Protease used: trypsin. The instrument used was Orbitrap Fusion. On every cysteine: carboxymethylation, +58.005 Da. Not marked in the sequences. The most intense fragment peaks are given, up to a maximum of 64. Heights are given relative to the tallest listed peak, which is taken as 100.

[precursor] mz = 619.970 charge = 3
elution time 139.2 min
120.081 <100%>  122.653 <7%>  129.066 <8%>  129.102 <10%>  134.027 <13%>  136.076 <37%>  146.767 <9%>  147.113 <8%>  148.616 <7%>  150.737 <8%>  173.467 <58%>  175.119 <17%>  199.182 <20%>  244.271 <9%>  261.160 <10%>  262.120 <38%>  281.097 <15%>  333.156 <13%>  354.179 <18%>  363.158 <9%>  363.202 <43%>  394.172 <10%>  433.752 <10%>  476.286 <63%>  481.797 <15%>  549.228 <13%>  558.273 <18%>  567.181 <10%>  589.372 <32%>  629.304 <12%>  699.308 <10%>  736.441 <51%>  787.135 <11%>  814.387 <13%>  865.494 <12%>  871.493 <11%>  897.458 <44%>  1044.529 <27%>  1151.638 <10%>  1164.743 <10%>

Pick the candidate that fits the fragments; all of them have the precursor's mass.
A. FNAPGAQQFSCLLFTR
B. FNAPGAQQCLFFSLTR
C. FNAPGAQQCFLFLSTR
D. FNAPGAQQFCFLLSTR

D = FNAPGAQQFCFLLSTR.

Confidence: 0.99
Fragment matches:
175.119 → y1
363.202 → y3
476.286 → y4
589.372 → y5
736.441 → y6
897.458 → y7
1044.529 → y8
262.120 → b2
333.156 → b3
558.273 → b6
814.387 → b8
129.066 → int. GA
261.160 → int. FL
354.179 → int. PGAQ
629.304 → int. PGAQQF
120.081 → imm. F